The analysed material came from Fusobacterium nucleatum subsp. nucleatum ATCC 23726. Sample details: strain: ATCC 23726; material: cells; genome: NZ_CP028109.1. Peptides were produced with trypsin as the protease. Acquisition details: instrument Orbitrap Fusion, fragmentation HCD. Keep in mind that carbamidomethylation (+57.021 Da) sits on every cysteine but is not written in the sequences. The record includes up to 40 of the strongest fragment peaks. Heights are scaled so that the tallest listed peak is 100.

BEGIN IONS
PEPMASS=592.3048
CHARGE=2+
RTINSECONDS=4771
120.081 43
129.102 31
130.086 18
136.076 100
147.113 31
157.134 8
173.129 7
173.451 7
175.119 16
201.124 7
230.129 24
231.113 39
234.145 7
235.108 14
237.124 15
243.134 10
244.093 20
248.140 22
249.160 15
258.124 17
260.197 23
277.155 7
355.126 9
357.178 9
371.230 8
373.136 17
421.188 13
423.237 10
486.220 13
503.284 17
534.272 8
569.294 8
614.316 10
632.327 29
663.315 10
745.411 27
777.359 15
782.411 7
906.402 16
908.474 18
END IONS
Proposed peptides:
* QFYLENEIK (prob. 0.99)
Mods: none
Cleavages seen: 6 of 8
Stretches of unproven order: Q1-F2, N6-E7
Fragment annotation: y1 +K 147.113, y2 +I 260.197, y4 +NE 503.284, y5 +E 632.327, y6 +L 745.411, y7 +Y 908.474, y1-18 129.102, y1-17 130.086, y3-18 371.230, y5-18 614.316, b2-18 258.124, b3-18 421.188, b4-18 534.272, b5-18 663.315, b6-18 777.359, b7-18 906.402, a2 248.140, int LE 243.134, int EN 244.093, int YL-28 249.160, int YL 277.155, int ENE-18 355.126, int LEN 357.178, int ENE 373.136, int LENE 486.220, immonium F 120.081, immonium Y 136.076